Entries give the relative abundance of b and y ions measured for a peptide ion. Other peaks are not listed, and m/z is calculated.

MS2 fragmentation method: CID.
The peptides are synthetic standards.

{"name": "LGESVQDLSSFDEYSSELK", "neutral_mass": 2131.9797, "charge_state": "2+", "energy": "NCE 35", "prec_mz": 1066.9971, "peakList": [[300.155, 0.01, "b3"], [387.187, 0.01, "b4"], [389.239, 0.01, "y3"], [476.271, 0.06, "y4"], [486.256, 0.04, "b5"], [559.256, 0.01, "y9²⁺"], [563.304, 0.14, "y5"], [614.314, 0.05, "b6"], [646.288, 0.01, "y11²⁺"], [726.367, 0.14, "y6"], [729.341, 0.10, "b7"], [824.373, 0.15, "y14²⁺"], [842.425, 0.16, "b8"], [855.409, 0.16, "y7"], [873.907, 0.02, "y15²⁺"], [917.423, 0.04, "y16²⁺"], [929.457, 0.10, "b9"], [970.436, 0.32, "y8"], [981.944, 0.05, "y17²⁺"], [1010.455, 0.02, "y18²⁺"], [1016.490, 0.05, "b10"], [1117.505, 0.26, "y9"], [1163.558, 0.05, "b11"], [1204.537, 0.61, "y10"], [1278.585, 0.08, "b12"], [1291.569, 1.00, "y11"], [1404.653, 0.26, "y12"], [1407.627, 0.06, "b13"], [1519.680, 0.32, "y13"], [1570.691, 0.05, "b14"], [1647.738, 0.22, "y14"], [1657.723, 0.02, "b15"], [1744.755, 0.01, "b16"], [1746.807, 0.04, "y15"], [1833.839, 0.01, "y16"], [1873.797, 0.02, "b17"], [1986.881, 0.02, "b18"]]}

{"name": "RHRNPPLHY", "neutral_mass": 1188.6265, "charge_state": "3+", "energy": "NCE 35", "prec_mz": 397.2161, "peakList": [[182.081, 0.12, "y1"], [225.638, 0.02, "b3²⁺"], [265.142, 0.01, "y4²⁺"], [282.659, 0.07, "b4²⁺"], [294.167, 0.01, "b2"], [313.668, 0.01, "y5²⁺"], [319.140, 0.12, "y2"], [331.186, 0.01, "b5²⁺"], [379.712, 0.04, "b6²⁺"], [432.224, 0.01, "y3"], [436.254, 1.00, "b7²⁺"], [450.268, 0.01, "b3"], [504.784, 0.75, "b8²⁺"], [517.270, 0.02, "y8²⁺"], [529.277, 0.01, "y4"], [564.311, 0.01, "b4"], [626.330, 0.03, "y5"], [661.364, 0.01, "b5"], [740.373, 0.01, "y6"], [758.417, 0.01, "b6"], [871.501, 0.01, "b7"]]}

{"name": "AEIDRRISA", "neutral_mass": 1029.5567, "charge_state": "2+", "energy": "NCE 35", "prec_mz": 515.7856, "peakList": [[177.087, 0.02, "y2"], [201.087, 0.06, "b2"], [223.640, 0.01, "y4²⁺"], [290.171, 0.01, "y3"], [293.153, 0.03, "b5²⁺"], [301.690, 0.89, "y5²⁺"], [314.171, 0.01, "b3"], [359.204, 0.02, "y6²⁺"], [371.204, 0.15, "b6²⁺"], [415.746, 0.45, "y7²⁺"], [427.746, 0.03, "b7²⁺"], [429.198, 0.03, "b4"], [446.272, 0.04, "y4"], [471.262, 0.15, "b8²⁺"], [480.267, 1.00, "y8²⁺"], [585.299, 0.05, "b5"], [602.373, 0.04, "y5"], [717.400, 0.01, "y6"], [741.400, 0.01, "b6"], [830.484, 0.01, "y7"], [854.484, 0.01, "b7"], [941.516, 0.01, "b8"], [959.527, 0.01, "y8"]]}

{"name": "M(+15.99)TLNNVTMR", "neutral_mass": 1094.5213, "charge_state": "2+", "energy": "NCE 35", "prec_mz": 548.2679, "peakList": [[175.119, 0.08, "y1"], [249.090, 0.38, "b2"], [306.159, 0.20, "y2"], [310.663, 0.01, "y5²⁺"], [362.174, 0.27, "b3"], [407.207, 0.89, "y3"], [424.226, 0.07, "y7²⁺"], [474.750, 0.03, "y8²⁺"], [476.217, 0.18, "b4"], [506.276, 0.29, "y4"], [590.260, 0.11, "b5"], [620.318, 0.31, "y5"], [689.329, 0.29, "b6"], [734.361, 1.00, "y6"], [790.376, 0.05, "b7"], [847.445, 0.66, "y7"], [921.417, 0.05, "b8"], [948.493, 0.05, "y8"]]}

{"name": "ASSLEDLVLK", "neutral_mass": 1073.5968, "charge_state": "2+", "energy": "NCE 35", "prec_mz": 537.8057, "peakList": [[159.076, 0.06, "b2"], [246.108, 0.03, "b3"], [260.197, 0.22, "y2"], [294.192, 0.01, "y5²⁺"], [359.193, 0.25, "b4"], [359.265, 0.25, "y3"], [415.255, 0.01, "y7²⁺"], [458.771, 0.46, "y8²⁺"], [472.349, 0.08, "y4"], [488.235, 0.09, "b5"], [502.287, 0.14, "y9²⁺"], [587.376, 0.31, "y5"], [603.262, 0.05, "b6"], [716.346, 1.00, "b7"], [716.419, 1.00, "y6"], [815.415, 0.18, "b8"], [829.503, 0.28, "y7"], [916.535, 0.78, "y8"], [928.499, 0.18, "b9"], [1003.567, 0.03, "y9"]]}

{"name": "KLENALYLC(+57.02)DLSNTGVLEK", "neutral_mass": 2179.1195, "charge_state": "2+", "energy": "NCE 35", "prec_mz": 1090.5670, "peakList": [[371.229, 0.03, "b3"], [389.239, 0.11, "y3"], [480.772, 0.01, "y9²⁺"], [485.272, 0.04, "b4"], [488.308, 0.03, "y4"], [538.285, 0.01, "y10²⁺"], [545.329, 0.08, "y5"], [553.289, 0.01, "b9²⁺"], [556.309, 0.08, "b5"], [618.300, 0.01, "y11²⁺"], [646.377, 0.08, "y6"], [667.345, 0.01, "b11²⁺"], [669.393, 0.22, "b6"], [756.374, 0.01, "y13²⁺"], [760.420, 0.12, "y7"], [767.882, 0.01, "b13²⁺"], [812.916, 0.03, "y14²⁺"], [818.406, 0.02, "b14²⁺"], [832.456, 0.35, "b7"], [846.917, 0.04, "b15²⁺"], [847.452, 0.31, "y8"], [848.435, 0.02, "y15²⁺"], [896.451, 0.03, "b16²⁺"], [905.456, 0.01, "y16²⁺"], [945.540, 0.49, "b8"], [952.993, 0.03, "b17²⁺"], [960.536, 0.52, "y9"], [969.977, 0.02, "y17²⁺"], [1026.520, 0.06, "y18²⁺"], [1075.563, 0.26, "y10"], [1105.571, 0.11, "b9"], [1220.598, 0.41, "b10"], [1235.594, 0.81, "y11"], [1333.682, 0.21, "b11"], [1348.678, 0.93, "y12"], [1420.714, 0.11, "b12"], [1511.741, 1.00, "y13"], [1534.757, 0.09, "b13"], [1624.825, 0.35, "y14"], [1635.805, 0.08, "b14"], [1692.826, 0.05, "b15"], [1695.862, 0.12, "y15"], [1791.895, 0.29, "b16"], [1809.905, 0.19, "y16"], [1904.979, 0.13, "b17"], [1938.948, 0.04, "y17"]]}

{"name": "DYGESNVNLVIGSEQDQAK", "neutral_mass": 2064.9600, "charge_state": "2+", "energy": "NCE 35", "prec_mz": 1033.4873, "peakList": [[336.119, 0.01, "b3"], [346.208, 0.01, "y3"], [461.235, 0.02, "y4"], [465.162, 0.01, "b4"], [488.241, 0.01, "y9²⁺"], [552.194, 0.01, "b5"], [589.294, 0.03, "y5"], [594.317, 0.01, "y11²⁺"], [651.338, 0.01, "y12²⁺"], [666.237, 0.02, "b6"], [718.337, 0.06, "y6"], [765.305, 0.12, "b7"], [801.410, 0.02, "y15²⁺"], [805.369, 0.13, "y7"], [862.390, 1.00, "y8"], [865.931, 0.01, "y16²⁺"], [879.348, 0.03, "b8"], [894.442, 0.09, "y17²⁺"], [975.474, 0.87, "y9"], [992.432, 0.21, "b9"], [1074.543, 0.57, "y10"], [1091.500, 0.26, "b10"], [1187.627, 0.27, "y11"], [1204.584, 0.33, "b11"], [1261.606, 0.05, "b12"], [1301.670, 0.35, "y12"], [1348.638, 0.03, "b13"], [1400.738, 0.07, "y13"], [1477.681, 0.01, "b14"], [1514.781, 0.04, "y14"], [1601.813, 0.04, "y15"], [1605.739, 0.02, "b15"], [1720.766, 0.02, "b16"], [1730.856, 0.01, "y16"], [1787.877, 0.01, "y17"], [1848.825, 0.01, "b17"], [1919.862, 0.02, "b18"]]}

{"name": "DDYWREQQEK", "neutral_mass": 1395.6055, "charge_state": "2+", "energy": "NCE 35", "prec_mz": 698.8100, "peakList": [[231.061, 0.01, "b2"], [276.155, 0.04, "y2"], [331.161, 0.01, "y5²⁺"], [394.124, 0.04, "b3"], [404.214, 0.02, "y3"], [409.212, 0.01, "y6²⁺"], [433.177, 0.01, "b6²⁺"], [497.207, 0.02, "b7²⁺"], [502.251, 0.04, "y7²⁺"], [532.273, 0.05, "y4"], [561.236, 0.02, "b8²⁺"], [580.204, 0.01, "b4"], [583.783, 1.00, "y8²⁺"], [625.757, 0.01, "b9²⁺"], [641.297, 0.55, "y9²⁺"], [661.315, 0.06, "y5"], [736.305, 0.05, "b5"], [817.416, 0.08, "y6"], [865.348, 0.08, "b6"], [993.406, 0.11, "b7"], [1003.496, 0.05, "y7"], [1121.465, 0.14, "b8"], [1166.559, 0.01, "y8"], [1250.507, 0.22, "b9"]]}

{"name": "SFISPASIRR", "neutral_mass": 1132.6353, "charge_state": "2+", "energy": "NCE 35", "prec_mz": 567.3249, "peakList": [[175.119, 0.36, "y1"], [235.108, 0.80, "b2"], [301.690, 0.03, "y5²⁺"], [331.220, 0.09, "y2"], [348.192, 0.30, "b3"], [350.217, 0.86, "y6²⁺"], [393.733, 1.00, "y7²⁺"], [435.224, 0.31, "b4"], [444.304, 0.10, "y3"], [450.275, 0.70, "y8²⁺"], [523.809, 0.42, "y9²⁺"], [531.336, 0.45, "y4"], [532.277, 0.26, "b5"], [602.373, 0.15, "y5"], [603.314, 0.08, "b6"], [690.346, 0.07, "b7"], [699.426, 0.97, "y6"], [786.458, 0.76, "y7"], [803.430, 0.05, "b8"], [899.542, 0.19, "y8"], [959.531, 0.93, "b9"], [1046.611, 0.01, "y9"]]}

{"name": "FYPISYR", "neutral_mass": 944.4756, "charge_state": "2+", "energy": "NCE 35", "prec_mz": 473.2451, "peakList": [[175.119, 0.01, "y1"], [311.139, 0.47, "b2"], [318.179, 0.55, "y5²⁺"], [338.182, 0.01, "y2"], [399.711, 0.01, "y6²⁺"], [408.192, 0.01, "b3"], [425.214, 0.03, "y3"], [521.276, 0.01, "b4"], [538.298, 0.02, "y4"], [608.308, 0.01, "b5"], [635.351, 1.00, "y5"], [771.371, 0.01, "b6"], [798.414, 0.01, "y6"]]}

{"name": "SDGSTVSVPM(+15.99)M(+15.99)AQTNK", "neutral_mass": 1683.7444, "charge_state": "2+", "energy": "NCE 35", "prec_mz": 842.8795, "peakList": [[260.088, 0.01, "b3"], [261.156, 0.01, "y2"], [347.120, 0.01, "b4"], [362.203, 0.01, "y3"], [448.167, 0.01, "b5"], [476.715, 0.01, "y8²⁺"], [490.262, 0.02, "y4"], [526.249, 0.01, "y9²⁺"], [547.236, 0.04, "b6"], [561.299, 0.01, "y5"], [569.765, 0.01, "y10²⁺"], [619.299, 0.01, "y11²⁺"], [634.268, 0.02, "b7"], [669.823, 0.01, "y12²⁺"], [708.334, 0.01, "y6"], [713.339, 0.01, "y13²⁺"], [733.336, 0.10, "b8"], [741.850, 0.02, "y14²⁺"], [799.363, 0.01, "y15²⁺"], [830.389, 0.01, "b9"], [855.370, 0.01, "y7"], [952.423, 1.00, "y8"], [977.424, 0.01, "b10"], [1051.491, 0.10, "y9"], [1124.460, 0.01, "b11"], [1138.523, 0.32, "y10"], [1195.497, 0.01, "b12"], [1237.592, 0.04, "y11"], [1323.556, 0.02, "b13"], [1338.639, 0.01, "y12"], [1424.603, 0.01, "b14"], [1425.671, 0.01, "y13"], [1482.693, 0.01, "y14"], [1538.646, 0.01, "b15"]]}

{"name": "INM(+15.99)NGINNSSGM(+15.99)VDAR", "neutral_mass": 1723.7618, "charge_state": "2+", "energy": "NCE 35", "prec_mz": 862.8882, "peakList": [[246.156, 0.06, "y2"], [361.183, 0.18, "y3"], [375.170, 0.06, "b3"], [460.251, 0.10, "y4"], [489.213, 0.05, "b4"], [533.733, 0.01, "y10²⁺"], [546.234, 0.08, "b5"], [590.275, 0.01, "y11²⁺"], [607.287, 0.04, "y5"], [659.318, 0.22, "b6"], [664.308, 0.32, "y6"], [675.807, 0.01, "y13²⁺"], [749.325, 0.25, "y14²⁺"], [751.340, 0.37, "y7"], [773.361, 0.14, "b7"], [806.346, 0.19, "y15²⁺"], [838.372, 0.38, "y8"], [887.404, 0.06, "b8"], [952.415, 0.41, "y9"], [974.436, 0.07, "b9"], [1061.468, 0.05, "b10"], [1066.458, 1.00, "y10"], [1118.490, 0.01, "b11"], [1179.542, 0.07, "y11"], [1236.564, 0.20, "y12"], [1265.525, 0.05, "b12"], [1350.607, 0.22, "y13"], [1364.593, 0.10, "b13"], [1479.620, 0.24, "b14"], [1497.642, 0.01, "y14"], [1550.657, 0.07, "b15"]]}

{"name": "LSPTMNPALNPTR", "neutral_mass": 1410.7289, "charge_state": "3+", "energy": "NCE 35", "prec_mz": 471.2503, "peakList": [[175.119, 0.02, "y1"], [187.113, 0.02, "y3²⁺"], [201.123, 0.19, "b2"], [244.135, 0.05, "y4²⁺"], [276.167, 0.01, "y2"], [298.176, 0.01, "b3"], [300.677, 0.09, "y5²⁺"], [336.195, 0.01, "y6²⁺"], [373.219, 0.27, "y3"], [384.722, 0.42, "y7²⁺"], [399.224, 0.72, "b4"], [441.743, 0.25, "y8²⁺"], [487.262, 0.47, "y4"], [507.263, 0.03, "y9²⁺"], [530.264, 0.17, "b5"], [557.787, 0.02, "y10²⁺"], [600.346, 0.33, "y5"], [606.314, 1.00, "y11²⁺"], [644.307, 0.25, "b6"], [649.830, 0.02, "y12²⁺"], [671.383, 0.01, "y6"], [741.360, 0.02, "b7"], [768.436, 0.02, "y7"], [812.397, 0.23, "b8"], [882.479, 0.01, "y8"], [925.481, 0.03, "b9"], [1013.520, 0.01, "y9"], [1039.524, 0.01, "b10"]]}